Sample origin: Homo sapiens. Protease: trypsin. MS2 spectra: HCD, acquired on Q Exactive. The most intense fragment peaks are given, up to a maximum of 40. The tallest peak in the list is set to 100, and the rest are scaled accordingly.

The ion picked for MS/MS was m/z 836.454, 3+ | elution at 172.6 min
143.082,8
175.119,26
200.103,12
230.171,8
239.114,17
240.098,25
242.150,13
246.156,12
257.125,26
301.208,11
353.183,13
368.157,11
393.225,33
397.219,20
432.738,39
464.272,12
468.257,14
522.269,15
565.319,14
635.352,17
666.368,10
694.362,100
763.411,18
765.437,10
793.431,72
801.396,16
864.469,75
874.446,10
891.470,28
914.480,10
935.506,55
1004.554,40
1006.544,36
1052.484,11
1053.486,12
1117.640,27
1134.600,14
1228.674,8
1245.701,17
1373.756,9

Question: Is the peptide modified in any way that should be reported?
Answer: Yes (a TMT 6/10/11-plex tag on the N-terminus).

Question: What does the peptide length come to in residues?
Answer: Number of residues: 20.

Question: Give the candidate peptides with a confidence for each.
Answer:
#1 [+229.1629]-AYTEVAAAQQQLLQQLEFAR	99%

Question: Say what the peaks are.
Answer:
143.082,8 [internal AA]
175.119,26 [y1]
200.103,12 [internal AQ]
230.171,8 [tag ion]
239.114,17 [?]
240.098,25 [?]
242.150,13 [internal QL]
246.156,12 [y2]
257.125,26 [internal QQ]
301.208,11 [b1]
353.183,13 [?]
368.157,11 [?]
393.225,33 [y3]
397.219,20 [?]
432.738,39 [?]
464.272,12 [b2]
468.257,14 [?]
522.269,15 [y4]
565.319,14 [b3]
635.352,17 [y5]
666.368,10 [a4]
694.362,100 [b4]
763.411,18 [y6]
765.437,10 [a5]
793.431,72 [b5]
801.396,16 [?]
864.469,75 [b6]
874.446,10 [y7-NH3]
891.470,28 [y7]
914.480,10 [?]
935.506,55 [b7]
1004.554,40 [y8]
1006.544,36 [b8]
1052.484,11 [?]
1053.486,12 [?]
1117.640,27 [y9]
1134.600,14 [b9]
1228.674,8 [y10-NH3]
1245.701,17 [y10]
1373.756,9 [y11]

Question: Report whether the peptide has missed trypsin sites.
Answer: There are none.

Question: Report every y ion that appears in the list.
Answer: y1, y2, y3, y4, y5, y6, y7, y8, y9, y10 and y11.

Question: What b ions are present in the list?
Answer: b1, b2, b3, b4, b5, b6, b7, b8 and b9.